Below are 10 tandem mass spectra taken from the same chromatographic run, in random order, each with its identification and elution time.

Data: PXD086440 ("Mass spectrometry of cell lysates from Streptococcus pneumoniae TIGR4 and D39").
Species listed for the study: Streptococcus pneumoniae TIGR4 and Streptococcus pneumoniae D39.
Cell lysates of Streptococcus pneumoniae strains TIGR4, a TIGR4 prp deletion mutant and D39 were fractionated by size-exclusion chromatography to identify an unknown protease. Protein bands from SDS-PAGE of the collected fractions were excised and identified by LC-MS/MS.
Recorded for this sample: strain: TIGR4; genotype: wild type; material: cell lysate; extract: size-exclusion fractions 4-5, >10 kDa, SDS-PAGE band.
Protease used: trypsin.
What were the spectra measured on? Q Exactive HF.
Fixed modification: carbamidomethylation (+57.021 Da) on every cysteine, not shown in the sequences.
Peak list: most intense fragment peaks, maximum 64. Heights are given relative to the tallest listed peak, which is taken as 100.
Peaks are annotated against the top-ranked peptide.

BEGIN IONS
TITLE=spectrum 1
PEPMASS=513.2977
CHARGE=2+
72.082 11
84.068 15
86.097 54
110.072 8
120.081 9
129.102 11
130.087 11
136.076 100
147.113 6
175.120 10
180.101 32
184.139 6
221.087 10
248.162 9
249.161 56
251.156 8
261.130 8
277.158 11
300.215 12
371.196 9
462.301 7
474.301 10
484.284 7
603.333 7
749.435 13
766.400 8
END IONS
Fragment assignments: 147.113 is y(1) +K, 248.162 is y(2) +T, 462.301 is y(4) +TL, 749.435 is y(7) +SVT, 277.158 is b(2) +YL, 129.102 is y(1)-H2O, 130.087 is y(1)-NH3, 249.161 is a(2), 72.082 is imm(V), 86.097 is imm(L/I), 136.076 is imm(Y)
Leading candidate: YLSVTTLTK [secure]
Elution time: 59.4 minutes

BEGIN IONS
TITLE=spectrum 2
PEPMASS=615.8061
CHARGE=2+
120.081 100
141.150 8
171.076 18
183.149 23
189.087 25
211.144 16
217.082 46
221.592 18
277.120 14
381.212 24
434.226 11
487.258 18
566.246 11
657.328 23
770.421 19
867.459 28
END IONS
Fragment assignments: 381.212 is y(3) +FSK, 657.328 is y(5) +FE, 770.421 is y(6) +L, 867.459 is y(7) +P, 434.226 is y(7)^2, 217.082 is b(2) +TD, 189.087 is a(2), 183.149 is int. PL-CO, 211.144 is int. PL, 277.120 is int. FE, 487.258 is int. PLFE, 120.081 is imm(F)
Leading candidate: TDFPLFEFSK [secure]
Elution time: 81.1 minutes

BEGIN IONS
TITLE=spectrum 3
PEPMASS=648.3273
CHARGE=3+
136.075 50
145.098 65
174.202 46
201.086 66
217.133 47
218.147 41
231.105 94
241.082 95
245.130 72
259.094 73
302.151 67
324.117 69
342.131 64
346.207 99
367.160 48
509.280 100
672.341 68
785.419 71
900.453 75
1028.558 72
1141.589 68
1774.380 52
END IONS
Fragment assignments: 218.147 is y(2) +AK, 145.098 is y(3)^2 +A, 346.207 is y(4) +G, 509.280 is y(5) +Y, 672.341 is y(6) +Y, 785.419 is y(7) +L, 900.453 is y(8) +D, 1028.558 is y(9) +K, 259.094 is b(2) +EE, 241.082 is b(2)-H2O, 342.131 is b(3)-H2O, 201.086 is int. AE, 136.075 is imm(Y)
Leading candidate: EETAEEILKDLYYGAAK [secure]
Elution time: 86.7 minutes

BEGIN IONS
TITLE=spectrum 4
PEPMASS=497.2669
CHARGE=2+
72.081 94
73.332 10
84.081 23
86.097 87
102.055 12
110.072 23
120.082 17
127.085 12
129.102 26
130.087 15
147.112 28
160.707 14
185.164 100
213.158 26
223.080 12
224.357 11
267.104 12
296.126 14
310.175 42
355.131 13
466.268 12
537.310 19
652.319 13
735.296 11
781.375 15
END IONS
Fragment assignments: 147.112 is y(1) +K, 310.175 is y(2) +Y, 466.268 is y(4) +GV, 537.310 is y(5) +A, 652.319 is y(6) +D, 781.375 is y(7) +E, 213.158 is b(2) +VL, 129.102 is y(1)-H2O, 130.087 is y(1)-NH3, 185.164 is a(2), 72.081 is imm(V), 84.081 is imm(K-NH3), 86.097 is imm(L/I), 102.055 is imm(E)
Leading candidate: VLEDAGVYK [secure]
Elution time: 20.8 minutes

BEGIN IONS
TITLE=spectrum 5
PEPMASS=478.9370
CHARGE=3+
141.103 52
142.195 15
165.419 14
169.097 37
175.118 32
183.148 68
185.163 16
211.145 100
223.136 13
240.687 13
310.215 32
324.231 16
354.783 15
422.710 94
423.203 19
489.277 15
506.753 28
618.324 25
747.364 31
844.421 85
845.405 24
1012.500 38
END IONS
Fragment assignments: 175.118 is y(1) +R, 489.277 is y(4) +DAK, 618.324 is y(5) +E, 747.364 is y(6) +E, 844.421 is y(7) +P, 422.710 is y(7)^2, 1012.500 is y(9) +PA, 506.753 is y(9)^2, 211.145 is b(2) +LP, 324.231 is b(3) +L, 183.148 is a(2), 141.103 is int. PA-CO, 169.097 is int. PA, 310.215 is int. PLV
Leading candidate: LPLVPAPEEDAKR [secure]
Elution time: 58.1 minutes

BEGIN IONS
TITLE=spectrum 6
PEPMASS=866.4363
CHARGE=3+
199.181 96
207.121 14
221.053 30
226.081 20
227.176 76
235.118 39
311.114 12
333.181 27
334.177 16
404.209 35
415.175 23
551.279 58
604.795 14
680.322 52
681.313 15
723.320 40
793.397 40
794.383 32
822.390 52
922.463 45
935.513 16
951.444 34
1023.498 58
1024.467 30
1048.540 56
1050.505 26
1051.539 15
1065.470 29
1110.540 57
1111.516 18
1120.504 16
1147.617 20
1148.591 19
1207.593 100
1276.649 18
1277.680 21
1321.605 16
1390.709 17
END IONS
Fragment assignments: 333.181 is y(3) +GEK, 404.209 is y(4) +A, 551.279 is y(5) +F, 680.322 is y(6) +E, 793.397 is y(7) +I, 922.463 is y(8) +E, 1023.498 is y(9) +T, 1110.540 is y(10) +S, 1207.593 is y(11) +P, 1321.605 is y(12) +N, 227.176 is b(2) +LI, 1048.540 is b(9), 1147.617 is b(10) +V, 1276.649 is b(11) +E, 1390.709 is b(12) +N, 199.181 is a(2), 235.118 is int. PH, 723.320 is int. PHTLCN
Leading candidate: LIVPHTLCNVENPSTEIEFAGEK [secure]
Elution time: 74.0 minutes

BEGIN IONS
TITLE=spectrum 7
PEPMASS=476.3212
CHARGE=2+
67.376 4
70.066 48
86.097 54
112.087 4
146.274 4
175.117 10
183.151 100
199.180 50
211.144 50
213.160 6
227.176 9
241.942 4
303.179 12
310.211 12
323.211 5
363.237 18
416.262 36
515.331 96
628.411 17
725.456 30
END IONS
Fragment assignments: 175.117 is y(1) +R, 303.179 is y(3) +AG, 416.262 is y(4) +L, 515.331 is y(5) +V, 628.411 is y(6) +I, 725.456 is y(7) +P, 363.237 is y(7)^2, 227.176 is b(2) +LI, 199.180 is a(2), 183.151 is int. IP-CO, 211.144 is int. IP, 213.160 is int. IV, 310.211 is int. PIV, 70.066 is imm(P), 86.097 is imm(L/I), 112.087 is imm(R-NH3)
Leading candidate: LIPIVLAGR [secure]
Elution time: 69.5 minutes

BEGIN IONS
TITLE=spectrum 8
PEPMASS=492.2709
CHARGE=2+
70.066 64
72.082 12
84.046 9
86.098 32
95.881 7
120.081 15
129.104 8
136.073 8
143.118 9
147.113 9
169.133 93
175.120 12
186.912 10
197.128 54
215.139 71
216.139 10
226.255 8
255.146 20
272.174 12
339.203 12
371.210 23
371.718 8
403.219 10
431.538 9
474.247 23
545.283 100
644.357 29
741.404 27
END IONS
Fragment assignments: 175.120 is y(1) +R, 272.174 is y(2) +P, 403.219 is y(3) +M, 474.247 is y(4) +A, 545.283 is y(5) +A, 644.357 is y(6) +V, 741.404 is y(7) +P, 371.210 is y(7)^2, 255.146 is y(2)-NH3, 215.139 is a(2), 169.133 is int. PV-CO, 197.128 is int. PV, 339.203 is int. PVAA, 70.066 is imm(P), 72.082 is imm(V), 84.046 is imm(E-H2O), 86.098 is imm(L/I)
Leading candidate: EIPVAAMPR [secure]
Elution time: 56.2 minutes

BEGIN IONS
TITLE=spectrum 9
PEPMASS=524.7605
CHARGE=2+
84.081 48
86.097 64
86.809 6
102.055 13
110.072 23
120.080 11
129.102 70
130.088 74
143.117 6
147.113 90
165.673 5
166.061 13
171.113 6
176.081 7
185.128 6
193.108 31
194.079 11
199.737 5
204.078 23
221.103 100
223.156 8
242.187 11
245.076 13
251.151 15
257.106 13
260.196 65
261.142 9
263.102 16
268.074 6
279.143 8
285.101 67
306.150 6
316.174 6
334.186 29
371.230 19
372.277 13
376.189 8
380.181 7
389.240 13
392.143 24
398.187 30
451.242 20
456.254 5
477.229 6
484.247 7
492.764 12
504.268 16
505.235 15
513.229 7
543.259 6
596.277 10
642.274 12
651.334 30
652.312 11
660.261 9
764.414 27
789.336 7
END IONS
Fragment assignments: 147.113 is y(1) +K, 260.196 is y(2) +L, 389.240 is y(3) +E, 504.268 is y(4) +D, 651.334 is y(5) +F, 764.414 is y(6) +I, 451.242 is y(7)^2 +H, 285.101 is b(2) +M(ox)H, 398.187 is b(3) +I, 789.336 is b(6) +FDE, 129.102 is y(1)-H2O, 130.088 is y(1)-NH3, 242.187 is y(2)-H2O, 371.230 is y(3)-H2O, 221.103 is b(2)-CH4SO, 334.186 is b(3)-CH4SO, 380.181 is b(3)-H2O, 642.274 is b(5)-H2O, 257.106 is a(2), 492.764 is prec-CH4SO^2, 223.156 is int. HI-CO, 245.076 is int. DE, 251.151 is int. HI, 263.102 is int. FD, 376.189 is int. IFD, 392.143 is int. FDE, 84.081 is imm(K-NH3), 86.097 is imm(L/I), 102.055 is imm(E), 110.072 is imm(H), 120.080 is imm(F)
Leading candidate: M(ox)HIFDELK [secure]
Elution time: 56.3 minutes

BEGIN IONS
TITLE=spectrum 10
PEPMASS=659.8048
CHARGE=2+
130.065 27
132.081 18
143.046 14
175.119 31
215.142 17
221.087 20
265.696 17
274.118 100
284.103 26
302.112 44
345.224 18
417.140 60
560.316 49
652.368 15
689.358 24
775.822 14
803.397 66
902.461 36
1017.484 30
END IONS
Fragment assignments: 175.119 is y(1) +R, 560.316 is y(6), 689.358 is y(7) +E, 803.397 is y(8) +N, 902.461 is y(9) +V, 1017.484 is y(10) +D, 302.112 is b(2) +DW, 417.140 is b(3) +D, 284.103 is b(2)-H2O, 274.118 is a(2)
Leading candidate: DWDVNEGLTGGR [secure]
Elution time: 57.6 minutes